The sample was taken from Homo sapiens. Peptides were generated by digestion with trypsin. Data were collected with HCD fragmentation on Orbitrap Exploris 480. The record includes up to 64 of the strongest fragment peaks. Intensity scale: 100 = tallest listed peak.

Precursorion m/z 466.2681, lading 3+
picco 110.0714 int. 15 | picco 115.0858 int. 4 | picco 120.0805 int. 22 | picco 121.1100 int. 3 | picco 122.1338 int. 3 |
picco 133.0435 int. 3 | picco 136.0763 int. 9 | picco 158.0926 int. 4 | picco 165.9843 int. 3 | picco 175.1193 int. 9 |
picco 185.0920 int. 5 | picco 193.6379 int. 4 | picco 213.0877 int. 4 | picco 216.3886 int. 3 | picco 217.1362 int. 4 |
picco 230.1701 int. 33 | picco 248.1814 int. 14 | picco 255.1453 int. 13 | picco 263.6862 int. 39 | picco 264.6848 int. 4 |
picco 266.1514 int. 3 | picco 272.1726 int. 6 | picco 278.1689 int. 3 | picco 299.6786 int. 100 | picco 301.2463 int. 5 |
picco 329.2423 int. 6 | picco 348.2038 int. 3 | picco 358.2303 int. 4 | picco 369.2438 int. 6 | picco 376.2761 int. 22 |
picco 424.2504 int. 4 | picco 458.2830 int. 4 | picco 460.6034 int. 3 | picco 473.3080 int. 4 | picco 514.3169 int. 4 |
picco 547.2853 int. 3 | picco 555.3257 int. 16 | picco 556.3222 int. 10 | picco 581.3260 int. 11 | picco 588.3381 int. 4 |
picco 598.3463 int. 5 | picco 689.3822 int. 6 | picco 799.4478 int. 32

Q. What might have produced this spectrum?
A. [+229.1629]-RPDPFPSVPR - 0.99

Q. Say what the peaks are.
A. y1 at 175.1193, y2 at 272.1726, y5 at 555.3257, y5^2 at 278.1689, y7 at 799.4478, b1^2 at 193.6379, b3 at 598.3463, b3^2 at 299.6786, b4^2 at 348.2038, y1-17 at 158.0926, y2-17 at 255.1453, b3-17 at 581.3260, internal-PS at 185.0920, internal-PD at 213.0877, immonium F at 120.0805, tag ion at 230.1701

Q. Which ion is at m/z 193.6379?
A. The peak at m/z 193.6379 is assigned to b1^2, which represents the first residue (R), charge 2+.

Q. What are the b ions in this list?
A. b1, b3 and b4.

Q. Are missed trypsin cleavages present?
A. No missed cleavages.

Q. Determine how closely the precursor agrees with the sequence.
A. The m/z calculates to 466.2681, so the error is -0.1 ppm.